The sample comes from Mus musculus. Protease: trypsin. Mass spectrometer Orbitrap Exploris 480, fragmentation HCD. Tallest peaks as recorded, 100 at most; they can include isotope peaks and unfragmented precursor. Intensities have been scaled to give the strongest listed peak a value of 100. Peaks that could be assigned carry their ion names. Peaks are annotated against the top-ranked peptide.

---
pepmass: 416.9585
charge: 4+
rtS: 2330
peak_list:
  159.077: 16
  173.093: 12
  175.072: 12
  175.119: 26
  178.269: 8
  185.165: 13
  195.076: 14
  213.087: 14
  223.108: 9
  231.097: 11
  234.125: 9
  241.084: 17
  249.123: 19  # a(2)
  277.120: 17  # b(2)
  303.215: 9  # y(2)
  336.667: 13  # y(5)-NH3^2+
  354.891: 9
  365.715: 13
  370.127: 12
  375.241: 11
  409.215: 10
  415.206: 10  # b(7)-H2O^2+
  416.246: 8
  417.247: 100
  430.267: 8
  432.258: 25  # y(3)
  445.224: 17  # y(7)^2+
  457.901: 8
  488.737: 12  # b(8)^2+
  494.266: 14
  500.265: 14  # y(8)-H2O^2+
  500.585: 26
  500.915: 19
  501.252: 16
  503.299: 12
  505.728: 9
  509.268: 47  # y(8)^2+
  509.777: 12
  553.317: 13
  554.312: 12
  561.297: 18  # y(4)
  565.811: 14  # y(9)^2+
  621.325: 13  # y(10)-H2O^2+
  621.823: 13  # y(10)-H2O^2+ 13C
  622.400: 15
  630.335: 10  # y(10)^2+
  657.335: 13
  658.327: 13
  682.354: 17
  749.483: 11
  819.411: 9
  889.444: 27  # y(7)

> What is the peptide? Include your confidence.
FEEEIKAEQEERK
Estimated confidence: near certain

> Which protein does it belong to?
EF-hand domain-containing protein D2 (Efhd2, Q9D8Y0), residues 207 to 219.